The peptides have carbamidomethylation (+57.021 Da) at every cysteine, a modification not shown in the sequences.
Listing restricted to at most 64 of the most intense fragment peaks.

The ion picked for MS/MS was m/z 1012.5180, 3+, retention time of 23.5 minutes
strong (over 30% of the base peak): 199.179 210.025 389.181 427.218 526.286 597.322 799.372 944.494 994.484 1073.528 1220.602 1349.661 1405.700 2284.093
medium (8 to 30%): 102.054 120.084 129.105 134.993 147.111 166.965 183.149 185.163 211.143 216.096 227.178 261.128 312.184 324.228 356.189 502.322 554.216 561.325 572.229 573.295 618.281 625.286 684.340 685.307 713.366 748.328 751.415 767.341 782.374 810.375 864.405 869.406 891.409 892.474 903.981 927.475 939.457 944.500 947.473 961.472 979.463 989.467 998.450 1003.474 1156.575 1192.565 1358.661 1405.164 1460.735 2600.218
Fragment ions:
y1: 147.111
y4: 502.322
y8: 944.494
y9: 1073.528
y10: 1220.602
y11: 1349.661
y20: 2284.093
y25^2: 1405.164
b2: 227.178
b3: 324.228
y8-17: 927.475
a2: 199.179
internal PLTD: 427.218
internal PLTDV: 526.286
internal PLTDVA: 597.322
internal PSEEEI: 685.307
imm. E: 102.054
imm. F: 120.084
Candidate: ILPLTDVASDKPTTAYEFEPSEEEILK
Est. probability: 0.90
Modified residues: none | Formula: C137H215N29O48 | Precursor mass error: +1.6 ppm | Share of listed intensity explained: 40% | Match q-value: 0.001 | Measured neutral mass: 3034.532 Da | Residues the ladder does not order: L4-V7, A8-Y16, P20-E23, E24-L26

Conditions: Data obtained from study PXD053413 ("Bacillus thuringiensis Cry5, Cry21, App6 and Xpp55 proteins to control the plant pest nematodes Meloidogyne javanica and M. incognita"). The biological material was derived from Bacillus thuringiensis. Digestion protease: trypsin. Run on TripleTOF 6600.